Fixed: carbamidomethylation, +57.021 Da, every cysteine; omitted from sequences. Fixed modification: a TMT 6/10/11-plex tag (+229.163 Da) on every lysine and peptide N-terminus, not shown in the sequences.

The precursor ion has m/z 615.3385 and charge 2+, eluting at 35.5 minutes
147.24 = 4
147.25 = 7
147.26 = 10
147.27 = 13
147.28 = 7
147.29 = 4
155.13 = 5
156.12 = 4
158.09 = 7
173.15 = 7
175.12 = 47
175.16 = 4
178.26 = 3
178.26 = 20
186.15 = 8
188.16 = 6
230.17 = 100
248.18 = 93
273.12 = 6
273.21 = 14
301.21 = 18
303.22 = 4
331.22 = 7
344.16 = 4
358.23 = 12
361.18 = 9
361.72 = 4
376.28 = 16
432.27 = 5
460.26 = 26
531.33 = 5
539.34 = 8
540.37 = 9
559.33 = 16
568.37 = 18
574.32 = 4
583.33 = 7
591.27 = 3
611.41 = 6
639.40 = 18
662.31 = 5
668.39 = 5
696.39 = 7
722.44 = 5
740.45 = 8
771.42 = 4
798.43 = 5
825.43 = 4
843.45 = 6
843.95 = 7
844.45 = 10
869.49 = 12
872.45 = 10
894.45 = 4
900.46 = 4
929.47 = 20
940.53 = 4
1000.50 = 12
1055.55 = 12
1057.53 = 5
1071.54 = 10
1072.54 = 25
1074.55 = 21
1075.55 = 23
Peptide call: AGPLATEADR, 99%
Mods: only the fixed ones
Mass error: +0.8 ppm
Bond coverage: 8 of 9
Residues whose order the peaks leave open: P3-L4
Annotated peaks:
y(1)-NH3: 158.09
y(1): 175.12
intact tag: 230.17
y(2)-NH3: 273.12
a(1): 273.21
b(1): 301.21
y(3)-NH3: 344.16
b(2): 358.23
y(3): 361.18
a(4): 540.37
b(4): 568.37
y(5): 591.27
a(5): 611.41
b(5): 639.40
y(6): 662.31
b(6)-H2O: 722.44
b(6): 740.45
b(7): 869.49
y(8): 872.45
y(9): 929.47
b(8): 940.53
b(9): 1055.55

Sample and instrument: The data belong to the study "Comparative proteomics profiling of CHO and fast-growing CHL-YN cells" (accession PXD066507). Sample source (organism): Cricetulus griseus. The sample: tmt channels: CHO-K1-IgG cells, CHL-YN-IgG cells, lung tissue (triplicates); fraction: 12. Proteins were subjected to digestion with trypsin. The fragmentation method was HCD, and the measurements were made on Orbitrap Fusion Lumos.